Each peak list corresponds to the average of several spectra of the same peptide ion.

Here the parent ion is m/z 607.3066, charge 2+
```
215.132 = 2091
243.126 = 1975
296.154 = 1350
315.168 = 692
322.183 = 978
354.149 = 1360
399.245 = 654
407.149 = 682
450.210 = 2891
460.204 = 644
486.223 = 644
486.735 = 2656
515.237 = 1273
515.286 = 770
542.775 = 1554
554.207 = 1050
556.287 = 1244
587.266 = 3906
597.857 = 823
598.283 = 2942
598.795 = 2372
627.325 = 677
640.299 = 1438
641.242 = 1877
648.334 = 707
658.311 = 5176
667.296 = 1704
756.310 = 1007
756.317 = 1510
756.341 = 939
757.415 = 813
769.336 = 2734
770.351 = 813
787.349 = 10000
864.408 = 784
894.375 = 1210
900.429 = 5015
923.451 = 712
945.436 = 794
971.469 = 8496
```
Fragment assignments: 450.210 y4, 587.266 y5, 658.311 y6, 787.349 y7, 900.429 y8, 971.469 y9, 542.775 y10²⁺, 243.126 b2, 556.287 b5, 627.325 b6, 640.299 y6-H2O, 769.336 y7-H2O, 296.154 b3-H2O, 215.132 a2, 598.283 p-H2O²⁺, 598.795 p-NH3²⁺, 770.351 y7-H2O M+1
Putative peptide: EIAIEAHSESK
Conf.: confident, 99%
Next best: nothing close
Mods: none | Formula: C51H84N14O20 | Explained intensity: 69% | Cleavages seen: 7 of 10 | Residues whose order the peaks leave open: S8-K11

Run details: Source species: Zea mays. Fragmentation = CID.